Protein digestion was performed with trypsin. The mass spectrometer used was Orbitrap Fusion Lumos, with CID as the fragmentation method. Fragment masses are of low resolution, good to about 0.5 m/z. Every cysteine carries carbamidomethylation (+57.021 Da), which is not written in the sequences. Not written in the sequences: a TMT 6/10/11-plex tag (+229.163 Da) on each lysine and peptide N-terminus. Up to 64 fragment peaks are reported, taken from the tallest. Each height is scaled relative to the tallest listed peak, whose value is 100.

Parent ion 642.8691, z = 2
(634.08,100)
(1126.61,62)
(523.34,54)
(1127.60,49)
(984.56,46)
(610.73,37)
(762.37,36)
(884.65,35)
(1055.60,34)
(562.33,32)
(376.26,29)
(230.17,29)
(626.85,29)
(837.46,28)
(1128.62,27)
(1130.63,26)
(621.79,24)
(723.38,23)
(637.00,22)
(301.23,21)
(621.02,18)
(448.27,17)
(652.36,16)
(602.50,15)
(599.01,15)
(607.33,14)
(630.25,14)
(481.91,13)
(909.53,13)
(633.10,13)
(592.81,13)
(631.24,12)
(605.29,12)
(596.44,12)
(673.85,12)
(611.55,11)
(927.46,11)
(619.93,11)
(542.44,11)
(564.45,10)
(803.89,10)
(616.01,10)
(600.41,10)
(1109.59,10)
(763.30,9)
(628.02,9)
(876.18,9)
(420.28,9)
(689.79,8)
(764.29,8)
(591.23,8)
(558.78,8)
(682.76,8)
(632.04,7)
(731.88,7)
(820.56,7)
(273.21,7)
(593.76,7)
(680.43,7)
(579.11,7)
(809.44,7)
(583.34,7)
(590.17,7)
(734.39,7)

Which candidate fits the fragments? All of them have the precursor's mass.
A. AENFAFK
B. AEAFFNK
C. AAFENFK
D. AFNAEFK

D, which is AFNAEFK. Looking at matched b and y ions, we get 6 for A, 5 for B, 7 for C and 12 for D.

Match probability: 0.99
Peak assignments:
273.21: a1
301.23: b1
376.26: y1
420.28: a2
448.27: b2
523.34: y2
562.33: b3
634.08: prec-H2O++
652.36: y3
723.38: y4
734.39: a5
762.37: b5
763.30: b5 isotope
820.56: y5-NH3
837.46: y5
909.53: b6
984.56: y6